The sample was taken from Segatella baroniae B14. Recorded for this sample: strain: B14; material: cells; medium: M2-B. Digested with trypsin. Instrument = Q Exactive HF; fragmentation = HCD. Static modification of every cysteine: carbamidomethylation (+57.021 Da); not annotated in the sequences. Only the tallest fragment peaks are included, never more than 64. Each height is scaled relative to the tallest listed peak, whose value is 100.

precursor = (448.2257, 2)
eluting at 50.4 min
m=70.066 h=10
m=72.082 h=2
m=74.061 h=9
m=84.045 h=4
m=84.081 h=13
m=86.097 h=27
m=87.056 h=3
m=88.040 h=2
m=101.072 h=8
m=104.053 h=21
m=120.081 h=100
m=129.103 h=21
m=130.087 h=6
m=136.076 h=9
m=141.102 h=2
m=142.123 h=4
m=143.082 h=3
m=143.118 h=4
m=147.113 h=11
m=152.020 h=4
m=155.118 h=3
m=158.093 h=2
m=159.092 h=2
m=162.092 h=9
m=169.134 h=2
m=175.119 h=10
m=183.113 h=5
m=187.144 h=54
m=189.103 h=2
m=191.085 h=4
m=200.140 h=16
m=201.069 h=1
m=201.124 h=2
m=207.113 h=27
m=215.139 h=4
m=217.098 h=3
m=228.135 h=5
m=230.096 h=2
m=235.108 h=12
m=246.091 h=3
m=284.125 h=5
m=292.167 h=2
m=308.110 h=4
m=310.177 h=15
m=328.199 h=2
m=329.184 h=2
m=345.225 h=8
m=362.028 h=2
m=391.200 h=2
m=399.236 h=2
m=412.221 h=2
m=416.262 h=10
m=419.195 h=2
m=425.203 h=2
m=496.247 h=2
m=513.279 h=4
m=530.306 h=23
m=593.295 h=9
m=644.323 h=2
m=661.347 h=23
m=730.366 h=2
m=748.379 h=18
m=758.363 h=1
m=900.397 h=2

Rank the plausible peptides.
FSMNAGLR
Confidence: near certain, 99%

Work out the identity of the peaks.
immonium L/I = 86.10, immonium N = 87.06, immonium M = 104.05, immonium F = 120.08, y1-NH3 = 158.09, y1 = 175.12, a2 = 207.11, b2-H2O = 217.10, b2 = 235.11, int(MN) = 246.09, y3-NH3 = 328.20, y3 = 345.23, y4-NH3 = 399.24, y4 = 416.26, y5-NH3 = 513.28, y5 = 530.31, y6-NH3 = 644.32, y6 = 661.35, y7-H2O = 730.37, y7 = 748.38

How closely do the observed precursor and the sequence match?
The m/z should be 448.2264 in theory, so the error is -1.5 ppm.

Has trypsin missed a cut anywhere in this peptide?
There are none.

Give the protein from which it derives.
Outer membrane protein beta-barrel domain-containing protein (PBR_0862, D8E0N5), residues 282 to 289.

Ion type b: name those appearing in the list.
b2.